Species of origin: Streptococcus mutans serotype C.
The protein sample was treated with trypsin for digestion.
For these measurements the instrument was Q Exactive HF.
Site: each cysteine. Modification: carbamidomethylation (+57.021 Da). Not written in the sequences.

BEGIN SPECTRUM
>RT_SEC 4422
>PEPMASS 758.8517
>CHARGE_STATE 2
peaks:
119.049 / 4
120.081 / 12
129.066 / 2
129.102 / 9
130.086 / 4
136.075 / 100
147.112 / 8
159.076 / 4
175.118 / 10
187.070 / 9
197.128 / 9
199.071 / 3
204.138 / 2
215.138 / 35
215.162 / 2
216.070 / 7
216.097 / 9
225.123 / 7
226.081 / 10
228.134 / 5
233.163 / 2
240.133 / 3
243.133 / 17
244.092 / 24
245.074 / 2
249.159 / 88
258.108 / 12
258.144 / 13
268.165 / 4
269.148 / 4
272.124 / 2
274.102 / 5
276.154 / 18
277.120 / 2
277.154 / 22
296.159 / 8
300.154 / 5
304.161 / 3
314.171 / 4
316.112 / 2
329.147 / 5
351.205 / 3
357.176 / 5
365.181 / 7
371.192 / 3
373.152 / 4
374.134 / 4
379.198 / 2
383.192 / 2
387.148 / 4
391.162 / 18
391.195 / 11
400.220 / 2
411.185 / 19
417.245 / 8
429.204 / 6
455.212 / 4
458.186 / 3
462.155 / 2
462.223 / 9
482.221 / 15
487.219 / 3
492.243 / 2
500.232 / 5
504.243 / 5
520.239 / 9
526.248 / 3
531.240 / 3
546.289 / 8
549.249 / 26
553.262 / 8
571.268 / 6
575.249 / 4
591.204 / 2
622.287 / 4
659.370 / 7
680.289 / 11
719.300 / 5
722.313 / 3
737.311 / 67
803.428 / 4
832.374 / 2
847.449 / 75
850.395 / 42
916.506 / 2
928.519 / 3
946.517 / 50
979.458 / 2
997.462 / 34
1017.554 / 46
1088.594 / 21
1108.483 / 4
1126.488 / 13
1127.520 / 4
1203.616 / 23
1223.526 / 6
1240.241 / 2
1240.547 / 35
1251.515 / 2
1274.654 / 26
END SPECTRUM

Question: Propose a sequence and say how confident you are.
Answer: {"YINEFLGMSADEK": "99%"}

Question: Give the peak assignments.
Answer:
147.112: y1
276.154: y2
549.249: y5
680.289: y6
737.311: y7
850.395: y8
997.462: y9
1240.547: y11
277.154: b2
391.195: b3
520.239: b4
129.102: y1-18
130.086: y1-17
258.144: y2-18
531.240: y5-18
719.300: y7-18
979.458: y9-18
1223.526: b11-18
249.159: a2
492.243: a4
159.076: internal SA
187.070: internal AD
216.097: internal NE-28
226.081: internal NE-18
228.134: internal IN
244.092: internal NE
245.074: internal DE
274.102: internal SAD
316.112: internal ADE
357.176: internal INE
373.152: internal NEF-18
391.162: internal NEF
504.243: internal INEF
120.081: F immonium
136.075: Y immonium
Probable co-eluting peptide: ELADAAVSTIEIER [z=2] - y1 175.118, b2 243.133, y2 304.161, b3 314.171, y3 417.245, b5 500.232, y4 546.289, b6 571.268, y5 659.370, y7 847.449, y8 946.517, y9 1017.554, y10 1088.594, y11 1203.616, y12 1274.654